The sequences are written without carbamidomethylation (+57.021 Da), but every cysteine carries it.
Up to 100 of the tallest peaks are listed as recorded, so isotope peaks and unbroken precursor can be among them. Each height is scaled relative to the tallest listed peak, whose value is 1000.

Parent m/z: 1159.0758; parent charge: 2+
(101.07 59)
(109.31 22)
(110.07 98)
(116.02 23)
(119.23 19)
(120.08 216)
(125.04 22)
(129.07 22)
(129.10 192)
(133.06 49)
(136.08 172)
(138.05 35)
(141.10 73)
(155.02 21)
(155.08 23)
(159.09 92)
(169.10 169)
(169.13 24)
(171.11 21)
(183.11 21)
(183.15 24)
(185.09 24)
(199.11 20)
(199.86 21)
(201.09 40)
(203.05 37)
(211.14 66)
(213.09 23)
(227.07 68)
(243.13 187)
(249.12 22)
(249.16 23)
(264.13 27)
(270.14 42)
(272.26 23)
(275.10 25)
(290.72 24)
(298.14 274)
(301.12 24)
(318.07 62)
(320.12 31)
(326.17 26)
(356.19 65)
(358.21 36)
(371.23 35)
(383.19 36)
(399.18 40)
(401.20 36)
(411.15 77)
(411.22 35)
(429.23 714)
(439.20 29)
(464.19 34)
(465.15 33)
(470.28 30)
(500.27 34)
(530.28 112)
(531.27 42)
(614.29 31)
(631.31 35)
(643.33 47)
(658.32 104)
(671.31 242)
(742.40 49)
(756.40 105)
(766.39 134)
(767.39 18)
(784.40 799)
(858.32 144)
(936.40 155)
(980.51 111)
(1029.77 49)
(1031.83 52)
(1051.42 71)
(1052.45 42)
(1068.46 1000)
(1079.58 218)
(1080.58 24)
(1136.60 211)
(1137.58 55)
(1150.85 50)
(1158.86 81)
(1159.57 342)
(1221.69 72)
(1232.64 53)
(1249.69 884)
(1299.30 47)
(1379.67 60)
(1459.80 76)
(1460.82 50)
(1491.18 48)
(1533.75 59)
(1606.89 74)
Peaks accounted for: 133.06 (y1 +N), 411.15 (y3 +YD), 858.32 (y7), 1068.46 (y9 +PL), 1533.75 (y14), 201.09 (b2 +EA), 614.29 (b5 +IYH), 671.31 (b6 +G), 784.40 (b7 +I), 980.51 (b9 +PV), 1079.58 (b10 +V), 1136.60 (b11 +G), 1249.69 (b12 +I), 1459.80 (b14 +PL), 1606.89 (b15 +F), 1051.42 (y9-NH3), 766.39 (b7-H2O), 756.40 (a7), 1221.69 (a12), 171.11 (internal-GI), 183.15 (internal-IP-CO), 211.14 (internal-IP), 320.12 (internal-FGD), 358.21 (internal-PLF), 658.32 (internal-PLFGDQ), 101.07 (imm(Q)), 110.07 (imm(H)), 120.08 (imm(F)), 136.08 (imm(Y)), 767.39 (b7-H2O isotope), 1080.58 (b10 isotope)
Interpretation: EAIYHGIPVVGIPLFGDQYDN 0.99
Chemical formula: C108H157N25O32 | Intensity explained: 56% | Backbone bonds with an ion: 12 of 20 | Neutral mass: 2316.137 Da | Order not fixed by the main ion series: E1-A2, I3-H5, P8-V9, P13-L14, G16-Q18, Y19-D20

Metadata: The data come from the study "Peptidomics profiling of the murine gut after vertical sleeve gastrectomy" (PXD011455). Sample origin: Mus musculus. Recorded for this sample: extract: 80% acetonitrile supernatant, HLB solid phase extraction, reduced and alkylated peptides. Protease treatment was omitted before the peptides were measured. Spectra were acquired on Q Exactive.